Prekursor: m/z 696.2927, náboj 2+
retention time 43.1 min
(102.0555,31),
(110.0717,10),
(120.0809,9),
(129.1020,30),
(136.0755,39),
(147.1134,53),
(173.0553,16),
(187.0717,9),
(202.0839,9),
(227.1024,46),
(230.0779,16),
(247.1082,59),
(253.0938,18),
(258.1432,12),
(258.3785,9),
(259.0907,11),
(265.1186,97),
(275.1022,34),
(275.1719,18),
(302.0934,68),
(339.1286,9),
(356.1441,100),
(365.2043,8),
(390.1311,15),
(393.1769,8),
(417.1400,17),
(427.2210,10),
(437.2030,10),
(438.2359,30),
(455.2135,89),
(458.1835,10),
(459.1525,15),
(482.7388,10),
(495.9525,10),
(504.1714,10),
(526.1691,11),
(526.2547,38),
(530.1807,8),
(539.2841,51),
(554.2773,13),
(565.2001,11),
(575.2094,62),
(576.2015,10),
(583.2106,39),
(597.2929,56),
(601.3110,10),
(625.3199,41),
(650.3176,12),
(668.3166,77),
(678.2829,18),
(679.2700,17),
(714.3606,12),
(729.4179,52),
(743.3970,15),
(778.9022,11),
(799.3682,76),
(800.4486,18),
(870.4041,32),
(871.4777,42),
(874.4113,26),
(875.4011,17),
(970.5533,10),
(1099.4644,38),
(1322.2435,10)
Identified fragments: {"147.11": "y1", "275.17": "y2", "438.24": "y3", "539.28": "y4", "799.37": "y6", "870.40": "y7", "129.10": "y1-H2O", "258.14": "y2-NH3", "650.32": "y5-H2O", "275.10": "b2-H2O", "390.13": "b3-H2O", "504.17": "b4-H2O", "575.21": "b5-H2O", "102.06": "a1", "265.12": "a2", "393.18": "TYQ internal", "136.08": "imm Y"}
Putative peptide: EYDNAMETYQK
Probability correct: 99%
Modifications: none
Molecular formula: C59H86N14O23S
Calculated mass: 1390.5711 Da
Intensity explained: 34%
Bond coverage: 6 of 10

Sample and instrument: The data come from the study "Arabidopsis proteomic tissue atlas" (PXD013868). Sample source (organism): Arabidopsis thaliana. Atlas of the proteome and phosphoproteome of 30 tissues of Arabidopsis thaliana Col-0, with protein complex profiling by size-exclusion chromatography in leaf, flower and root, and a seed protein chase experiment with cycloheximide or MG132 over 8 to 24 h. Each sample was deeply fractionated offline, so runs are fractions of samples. Tissues homogenized, trypsin digested; full proteome fractionated by hydrophilic strong anion exchange (24 fractions), phosphopeptides IMAC-enriched and basic RP fractionated; native SEC (Superose 6, 80 fractions); DDA on Q Exactive HF. The enzyme used for digestion was trypsin. Spectra from Q Exactive HF, fragmentation method HCD.